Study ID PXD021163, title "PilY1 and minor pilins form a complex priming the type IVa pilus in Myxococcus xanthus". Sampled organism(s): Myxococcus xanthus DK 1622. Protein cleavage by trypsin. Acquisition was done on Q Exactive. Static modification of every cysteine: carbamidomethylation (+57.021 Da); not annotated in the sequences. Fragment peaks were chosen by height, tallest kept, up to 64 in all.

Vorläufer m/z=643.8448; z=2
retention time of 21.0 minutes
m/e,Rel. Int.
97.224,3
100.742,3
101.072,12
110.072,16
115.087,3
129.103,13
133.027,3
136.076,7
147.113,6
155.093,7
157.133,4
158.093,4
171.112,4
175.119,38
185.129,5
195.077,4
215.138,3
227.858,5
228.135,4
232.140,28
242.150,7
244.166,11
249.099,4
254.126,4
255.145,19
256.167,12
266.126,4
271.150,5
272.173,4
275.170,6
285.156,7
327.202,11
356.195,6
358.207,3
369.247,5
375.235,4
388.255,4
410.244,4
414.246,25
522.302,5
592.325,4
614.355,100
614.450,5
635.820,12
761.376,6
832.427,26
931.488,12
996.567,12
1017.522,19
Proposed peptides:
* LGNAVANTQVGSR: 99%
Modifications: none
Calculated monoisotopic mass: 1285.6739 Da
Error: +0.9 ppm
Share of listed intensity explained: 21%
Taxon: Myxococcus xanthus
Neutral mass: 1285.675 Da
Order not fixed by the main ion series: L1-G2, A6-S12
Peak identities: Q immonium (101.072), y1-NH3 (158.093), b2 (171.112), y1 (175.119), b3 (285.156), b4 (356.195), y8 (832.427), y9 (931.488)